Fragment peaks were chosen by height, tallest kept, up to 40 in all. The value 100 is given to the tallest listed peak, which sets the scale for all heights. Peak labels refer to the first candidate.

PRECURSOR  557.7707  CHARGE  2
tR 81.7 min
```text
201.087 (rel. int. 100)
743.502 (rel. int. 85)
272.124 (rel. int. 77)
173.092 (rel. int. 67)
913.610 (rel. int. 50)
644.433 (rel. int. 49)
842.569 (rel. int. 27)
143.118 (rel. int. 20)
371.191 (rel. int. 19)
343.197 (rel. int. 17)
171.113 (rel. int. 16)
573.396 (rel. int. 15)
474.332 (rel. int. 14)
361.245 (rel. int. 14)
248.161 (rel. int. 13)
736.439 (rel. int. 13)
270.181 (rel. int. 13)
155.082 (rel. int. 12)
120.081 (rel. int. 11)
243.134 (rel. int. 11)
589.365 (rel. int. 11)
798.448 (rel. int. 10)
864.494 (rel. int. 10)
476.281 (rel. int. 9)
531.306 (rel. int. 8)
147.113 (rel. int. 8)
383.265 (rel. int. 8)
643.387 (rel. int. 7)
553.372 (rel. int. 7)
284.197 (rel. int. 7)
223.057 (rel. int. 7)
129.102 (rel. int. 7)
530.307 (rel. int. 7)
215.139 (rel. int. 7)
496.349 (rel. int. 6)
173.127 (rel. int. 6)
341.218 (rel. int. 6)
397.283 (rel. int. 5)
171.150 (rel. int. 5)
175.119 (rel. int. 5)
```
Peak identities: 175.119 y1 +R; 476.281 y4 +SIT; 589.365 y5 +L; 736.439 y6 +F; 864.494 y7 +Q; 223.057 a2; 120.081 F immonium
Peptide call: TC[Methylthio]QFLSITR [high]
Elemental formula: C47H79N13O14S2; Calculated monoisotopic mass: 1113.5311 Da; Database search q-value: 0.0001; Source protein: Required for meiotic nuclear division 1 homolog (Rmnd1, E9PU34); Residues: 390-398; Order not fixed by the main ion series: T1-C2, S6-T8

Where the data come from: Sample organism: Rattus norvegicus. Experimental condition: strain: BXH6 recombinant inbred; material: liver; genotype: Tuft1 nonsense mutant. Digestion: trypsin. Peptides were fragmented with HCD and the spectra were recorded on Orbitrap Exploris 480.